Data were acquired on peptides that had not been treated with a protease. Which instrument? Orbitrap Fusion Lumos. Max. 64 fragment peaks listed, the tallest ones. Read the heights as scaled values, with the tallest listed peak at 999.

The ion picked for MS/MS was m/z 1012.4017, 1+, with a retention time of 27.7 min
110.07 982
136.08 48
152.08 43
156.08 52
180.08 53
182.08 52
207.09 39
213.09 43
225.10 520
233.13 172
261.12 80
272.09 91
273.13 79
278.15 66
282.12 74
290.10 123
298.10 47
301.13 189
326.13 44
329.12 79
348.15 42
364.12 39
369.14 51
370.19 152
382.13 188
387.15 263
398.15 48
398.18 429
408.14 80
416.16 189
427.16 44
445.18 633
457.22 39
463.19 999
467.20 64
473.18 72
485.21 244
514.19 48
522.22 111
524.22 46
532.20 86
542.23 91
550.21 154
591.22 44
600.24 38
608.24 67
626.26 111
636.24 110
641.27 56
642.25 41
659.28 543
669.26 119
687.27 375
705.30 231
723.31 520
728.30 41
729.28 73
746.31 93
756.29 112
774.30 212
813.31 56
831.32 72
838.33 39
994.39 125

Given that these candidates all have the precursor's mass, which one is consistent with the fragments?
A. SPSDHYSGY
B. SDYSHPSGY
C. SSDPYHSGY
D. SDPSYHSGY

Which one? C, SSDPYHSGY.

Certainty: 99%
Fragment matches: 110.07: imm H | 136.08: imm Y | 182.08: y1 | 207.09: internal-HS-H2O | 213.09: internal-DP | 225.10: internal-HS | 233.13: internal-PY-CO | 261.12: internal-PY | 273.13: internal-YH-CO | 282.12: internal-HSG | 290.10: b3 | 301.13: internal-YH | 326.13: y3 | 369.14: b4-H2O | 387.15: b4 | 398.18: internal-PYH | 445.18: y4-H2O | 463.19: y4 | 485.21: internal-PYHS | 522.22: a5 | 532.20: b5-H2O | 542.23: internal-PYHSG | 550.21: b5 | 608.24: y5-H2O | 626.26: y5 | 659.28: a6 | 669.26: b6-H2O | 687.27: b6 | 705.30: y6-H2O | 723.31: y6 | 746.31: a7 | 756.29: b7-H2O | 774.30: b7 | 813.31: b8-H2O | 831.32: b8 | 838.33: y7 | 994.39: precursor-H2O